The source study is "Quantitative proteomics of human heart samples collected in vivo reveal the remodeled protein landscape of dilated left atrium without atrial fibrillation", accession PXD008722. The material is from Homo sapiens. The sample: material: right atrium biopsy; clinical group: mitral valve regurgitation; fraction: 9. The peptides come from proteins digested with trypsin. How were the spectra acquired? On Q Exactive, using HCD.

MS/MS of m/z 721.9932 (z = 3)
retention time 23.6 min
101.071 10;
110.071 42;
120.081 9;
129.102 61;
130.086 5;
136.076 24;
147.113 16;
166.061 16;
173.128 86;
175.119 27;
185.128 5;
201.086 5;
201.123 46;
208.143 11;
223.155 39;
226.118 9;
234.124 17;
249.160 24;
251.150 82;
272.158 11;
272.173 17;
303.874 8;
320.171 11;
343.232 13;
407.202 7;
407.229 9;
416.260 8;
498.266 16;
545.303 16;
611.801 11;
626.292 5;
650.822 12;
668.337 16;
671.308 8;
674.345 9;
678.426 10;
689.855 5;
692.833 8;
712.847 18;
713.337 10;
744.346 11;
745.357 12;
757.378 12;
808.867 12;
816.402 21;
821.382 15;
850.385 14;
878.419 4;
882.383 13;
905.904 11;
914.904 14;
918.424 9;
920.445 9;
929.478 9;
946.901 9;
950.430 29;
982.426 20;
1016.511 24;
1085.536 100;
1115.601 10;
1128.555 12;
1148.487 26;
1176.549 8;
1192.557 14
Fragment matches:
- 175.119: y1
- 416.260: y3
- 545.303: y4
- 674.345: y5
- 821.382: y6
- 920.445: y7
- 1176.549: y9
- 744.346: y12^2
- 808.867: y13^2
- 882.383: y14^2
- 946.901: y15^2
- 982.426: y16^2
- 201.123: b2
- 272.158: b3
- 757.378: y6-CH4SO
- 850.385: y14-CH4SO^2
- 914.904: y15-CH4SO^2
- 950.430: y16-CH4SO^2
- 173.128: a2
- 101.071: immonium Q
- 110.071: immonium H
Leading candidate: SLAEM(ox)ESSHQQVM(ox)EELQR
Confidence in the match: 0.99
Formula: C86H142N26O35S2; Theoretical neutral mass: 2162.9572 Da; Mass error: +0.2 ppm; Backbone bonds with an ion: 12 of 17; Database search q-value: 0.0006